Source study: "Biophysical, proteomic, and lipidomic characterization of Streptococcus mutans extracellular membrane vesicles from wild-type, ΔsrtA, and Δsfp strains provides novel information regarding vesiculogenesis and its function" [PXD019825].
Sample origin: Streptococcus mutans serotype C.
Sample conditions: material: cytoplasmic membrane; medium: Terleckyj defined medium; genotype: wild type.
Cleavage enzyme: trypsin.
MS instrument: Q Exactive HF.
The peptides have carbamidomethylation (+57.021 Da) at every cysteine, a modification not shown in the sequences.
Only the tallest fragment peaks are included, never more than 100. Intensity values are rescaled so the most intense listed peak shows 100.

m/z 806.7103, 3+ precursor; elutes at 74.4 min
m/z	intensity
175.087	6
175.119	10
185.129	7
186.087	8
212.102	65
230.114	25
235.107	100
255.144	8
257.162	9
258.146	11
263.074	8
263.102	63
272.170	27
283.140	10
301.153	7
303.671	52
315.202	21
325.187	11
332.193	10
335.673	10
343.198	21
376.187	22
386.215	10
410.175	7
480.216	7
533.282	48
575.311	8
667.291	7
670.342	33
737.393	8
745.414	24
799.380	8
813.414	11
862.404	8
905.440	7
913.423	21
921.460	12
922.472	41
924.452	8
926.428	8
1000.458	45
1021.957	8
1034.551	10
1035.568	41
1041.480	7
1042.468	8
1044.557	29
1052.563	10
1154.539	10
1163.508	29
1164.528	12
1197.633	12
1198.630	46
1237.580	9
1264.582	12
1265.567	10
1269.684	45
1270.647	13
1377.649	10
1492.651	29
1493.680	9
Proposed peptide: DFIADNHLDLTYSNEHFNPR
Match confidence: confident
Alternatives: none in contention
Mods: none; Calculated monoisotopic mass: 2417.1036 Da; Bond coverage: 14 of 19; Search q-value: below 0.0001; Protein: Dipeptidase (IGS65_001815, A0AAX1K648); Protein's organism: Streptococcus mutans
Annotation:
| m/z | ion |
|---|---|
| 235.107 | a(2) |
| 212.102 | int. NP |
| 263.102 | b(2) |
| 533.282 | y(4) |
| 1000.458 | y(8) |
| 670.342 | y(5) |
| 1163.508 | y(9) |
| 272.170 | y(2) |
| 376.187 | b(3) |
| 913.423 | y(7) |
| 1264.582 | y(10) |
| 386.215 | y(3) |
| 1377.649 | y(11) |
| 175.119 | y(1) |
| 335.673 | y(5)(2+) |
| 1154.539 | b(10) |
| 332.193 | int. FIA |
| 1237.580 | b(11)-H2O |
| 1021.957 | y(17)(2+) |
| 799.380 | y(6) |
| 926.428 | b(8) |
| 255.144 | y(2)-NH3 |
| 185.129 | int. IA |
| 480.216 | int. DNHL |